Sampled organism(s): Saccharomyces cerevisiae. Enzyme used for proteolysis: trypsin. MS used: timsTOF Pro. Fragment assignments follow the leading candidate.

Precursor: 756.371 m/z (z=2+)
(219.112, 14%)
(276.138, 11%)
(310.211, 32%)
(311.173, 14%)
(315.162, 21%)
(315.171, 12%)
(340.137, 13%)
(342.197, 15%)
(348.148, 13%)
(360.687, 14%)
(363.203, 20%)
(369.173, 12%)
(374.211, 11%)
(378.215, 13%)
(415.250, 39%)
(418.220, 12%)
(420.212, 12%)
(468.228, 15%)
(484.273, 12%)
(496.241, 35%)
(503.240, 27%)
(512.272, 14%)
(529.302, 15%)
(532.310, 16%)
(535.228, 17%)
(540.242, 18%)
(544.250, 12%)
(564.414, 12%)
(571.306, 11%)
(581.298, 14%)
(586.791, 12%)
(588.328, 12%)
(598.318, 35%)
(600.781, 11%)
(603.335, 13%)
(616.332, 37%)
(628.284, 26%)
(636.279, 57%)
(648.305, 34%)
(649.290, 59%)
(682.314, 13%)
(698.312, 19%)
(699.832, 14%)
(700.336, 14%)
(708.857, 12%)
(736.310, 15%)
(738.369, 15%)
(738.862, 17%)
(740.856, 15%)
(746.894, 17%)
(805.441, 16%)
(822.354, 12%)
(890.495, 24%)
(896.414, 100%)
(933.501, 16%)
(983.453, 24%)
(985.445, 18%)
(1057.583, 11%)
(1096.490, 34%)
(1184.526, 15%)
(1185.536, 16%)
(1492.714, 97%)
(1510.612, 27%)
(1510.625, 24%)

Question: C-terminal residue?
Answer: K (lysine).

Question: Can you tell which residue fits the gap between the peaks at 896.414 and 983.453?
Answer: The difference is 87.039, which corresponds to serine (S), residue mass 87.032.

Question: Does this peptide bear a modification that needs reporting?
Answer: No, nothing to report.

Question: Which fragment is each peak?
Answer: 496.241 y4; 698.312 y6; 896.414 y8; 983.453 y9; 1184.526 y11; 699.832 y13²⁺; 529.302 b5; 616.332 b6; 540.242 y10-H2O²⁺; 310.211 b3-H2O; 512.272 b5-NH3; 598.318 b6-H2O; 700.336 y13²⁺ isotope; 1185.536 y11 isotope

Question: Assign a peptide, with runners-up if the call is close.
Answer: LTLSNSPTAMFDSK
Match confidence: 99%
Alternative assignments: none found

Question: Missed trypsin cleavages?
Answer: No missed cleavages.

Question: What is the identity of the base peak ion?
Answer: m/z 896.414 corresponds to y8, i.e. the last 8 residues (PTAMFDSK), charge 1+.